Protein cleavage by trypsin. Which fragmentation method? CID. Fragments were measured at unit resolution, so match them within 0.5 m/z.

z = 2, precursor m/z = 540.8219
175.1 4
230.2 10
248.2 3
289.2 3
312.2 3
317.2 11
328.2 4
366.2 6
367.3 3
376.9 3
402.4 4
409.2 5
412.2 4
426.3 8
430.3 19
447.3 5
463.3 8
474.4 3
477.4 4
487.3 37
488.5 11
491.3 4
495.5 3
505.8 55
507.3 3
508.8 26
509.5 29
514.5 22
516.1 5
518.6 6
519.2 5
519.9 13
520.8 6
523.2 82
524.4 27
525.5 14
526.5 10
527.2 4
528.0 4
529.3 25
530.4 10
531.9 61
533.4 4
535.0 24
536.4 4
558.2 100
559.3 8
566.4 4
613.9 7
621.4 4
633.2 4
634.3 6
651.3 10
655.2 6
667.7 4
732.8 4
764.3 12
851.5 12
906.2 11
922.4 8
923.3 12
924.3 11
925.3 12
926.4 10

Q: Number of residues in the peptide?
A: 8 residues in total.

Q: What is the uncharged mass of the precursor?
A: 1079.629 Da; that is (m/z − 1.00728) times 2.

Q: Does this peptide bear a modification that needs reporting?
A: Yes - a TMT 6/10/11-plex tag on the N-terminus.

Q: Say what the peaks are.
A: 175.1 [y1 +R]; 426.3 [y4 +PPG]; 523.2 [y5 +P]; 651.3 [y6 +Q]; 764.3 [y7 +L]; 317.2 [b1 +[+229.1629]-S]; 430.3 [b2 +L]; 558.2 [b3 +Q]; 655.2 [b4 +P]; 906.2 [b7 +PPG]; 312.2 [y3-NH3]; 409.2 [y4-NH3]; 633.2 [y6-H2O]; 634.3 [y6-NH3]; 412.2 [b2-H2O]; 289.2 [a1]; 531.9 [precursor-H2O++]; 559.3 [b3 isotope]

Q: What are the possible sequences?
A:
1) [+229.1629]-SLQPPPGR: 0.99

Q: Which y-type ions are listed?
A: y1, y4, y5, y6 and y7.

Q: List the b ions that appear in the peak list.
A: b1, b2, b3, b4 and b7.

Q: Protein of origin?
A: Serine/threonine-protein kinase BRSK1 (Brsk1, Q5RJI5), residues 743 to 750.

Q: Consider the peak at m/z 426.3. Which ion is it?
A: m/z 426.3 is identified as y4, representing the last 4 residues (PPGR), charge 1+.